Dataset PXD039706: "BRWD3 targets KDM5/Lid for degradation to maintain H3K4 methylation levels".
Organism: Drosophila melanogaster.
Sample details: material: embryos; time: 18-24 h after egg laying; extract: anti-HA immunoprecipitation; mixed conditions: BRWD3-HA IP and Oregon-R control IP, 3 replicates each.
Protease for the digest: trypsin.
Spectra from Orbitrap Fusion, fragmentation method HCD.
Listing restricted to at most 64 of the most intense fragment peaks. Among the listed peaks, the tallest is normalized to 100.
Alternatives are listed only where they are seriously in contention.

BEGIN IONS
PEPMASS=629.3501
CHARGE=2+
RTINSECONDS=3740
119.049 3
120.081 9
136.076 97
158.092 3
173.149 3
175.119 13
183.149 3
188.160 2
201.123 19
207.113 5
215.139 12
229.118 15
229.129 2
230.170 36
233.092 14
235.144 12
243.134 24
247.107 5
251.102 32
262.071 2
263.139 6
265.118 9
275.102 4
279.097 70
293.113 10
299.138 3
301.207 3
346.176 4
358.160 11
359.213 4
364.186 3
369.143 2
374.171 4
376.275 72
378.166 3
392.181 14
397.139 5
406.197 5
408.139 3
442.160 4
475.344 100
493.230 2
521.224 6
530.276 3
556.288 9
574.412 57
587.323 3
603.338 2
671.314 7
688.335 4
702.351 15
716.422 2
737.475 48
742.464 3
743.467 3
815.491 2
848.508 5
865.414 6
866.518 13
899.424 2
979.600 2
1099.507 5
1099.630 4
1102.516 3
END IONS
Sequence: YDLEYVVK[TMT6plex]
Assignment confidence: 99%
Explained intensity: 80%
Backbone bonds with an ion: 6 of 7
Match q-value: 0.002
Fragment ions: immonium Y 136.076, int DL-CO 201.123, int LE-CO 215.139, int DL 229.118, intact tag 230.170, int YV-CO 235.144, int LE 243.134, a2 251.102, int YV 263.139, int EY-CO 265.118, int EY-H2O 275.102, b2 279.097, int EY 293.113, int DLE 358.160, a3 364.186, b3-H2O 374.171, y1 376.275, b3 392.181, int LEY 406.197, y2 475.344, a4 493.230, b4 521.224, y3 574.412, y4 737.475, y5-H2O 848.508, y5 866.518, y6 979.600